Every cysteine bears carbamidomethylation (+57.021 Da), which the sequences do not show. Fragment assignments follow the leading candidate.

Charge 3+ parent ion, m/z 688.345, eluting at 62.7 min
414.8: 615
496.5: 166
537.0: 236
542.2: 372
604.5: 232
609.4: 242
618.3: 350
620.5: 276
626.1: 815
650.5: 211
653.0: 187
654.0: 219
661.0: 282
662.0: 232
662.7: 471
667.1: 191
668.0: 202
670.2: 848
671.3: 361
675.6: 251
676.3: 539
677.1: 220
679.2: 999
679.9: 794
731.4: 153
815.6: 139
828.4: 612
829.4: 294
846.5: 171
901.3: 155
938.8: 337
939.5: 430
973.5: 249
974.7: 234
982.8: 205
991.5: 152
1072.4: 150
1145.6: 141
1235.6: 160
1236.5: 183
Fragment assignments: y7 = 731.4; y8 = 828.4; y8++ = 414.8; y9 = 991.5; y9++ = 496.5; y15++ = 815.6; y17++ = 938.8; y18++ = 982.8; b10 = 1072.4; b10++ = 537.0; b11 = 1235.6; b11++ = 618.3; b12++ = 667.1; b11-H2O++ = 609.4; y8 isotope = 829.4
Proposed peptide: VSSCGLFHIAYPSATDPLK
Conf.: probable, 90%
Not ruled out: n/a
Elemental formula: C93H143N23O28S
Calculated mass: 2062.0194 Da
Matched intensity: 31%
Precursor neutral mass: 2062.013 Da
Order taken from the database: S3-C4, G5-A10, S13-K19

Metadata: Digestion protease: trypsin. Fragmentation technique: CID. The fragment scans are low resolution (about ±0.5 m/z).